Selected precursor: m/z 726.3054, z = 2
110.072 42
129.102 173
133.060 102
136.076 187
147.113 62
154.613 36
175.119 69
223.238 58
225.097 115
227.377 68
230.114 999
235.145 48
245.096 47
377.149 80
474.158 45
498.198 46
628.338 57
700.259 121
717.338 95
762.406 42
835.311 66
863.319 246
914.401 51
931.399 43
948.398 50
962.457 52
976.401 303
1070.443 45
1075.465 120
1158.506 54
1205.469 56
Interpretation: SHGSESDYIVM[Oxidation]PN, probability 99%
Modifications: oxidation on M11 | Molecular formula: C60H90N16O24S | Precursor mass error: -5.0 ppm | Bond coverage: 8 of 12 | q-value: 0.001 | Protein: Scavenger receptor class B member 1 (SCARB1, Q8WTV0) | Position in protein: 126-138 | Peptide ends: one end was not made by the enzyme
Assigned peaks:
  133.060 y1
  230.114 y2
  377.149 y3
  225.097 b2
  498.198 b5
  700.259 b7
  863.319 b8
  976.401 b9
  1075.465 b10
  1158.506 b11-64
  245.096 M[Oxidation]P internal
  110.072 immonium H
  136.076 immonium Y

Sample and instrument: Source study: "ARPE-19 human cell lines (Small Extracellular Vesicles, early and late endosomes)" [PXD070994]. The sample derives from Homo sapiens. The sample: strain: ARPE-19; material: small extracellular vesicles. Protein digestion was performed with trypsin. Acquisition instrument: Q Exactive HF.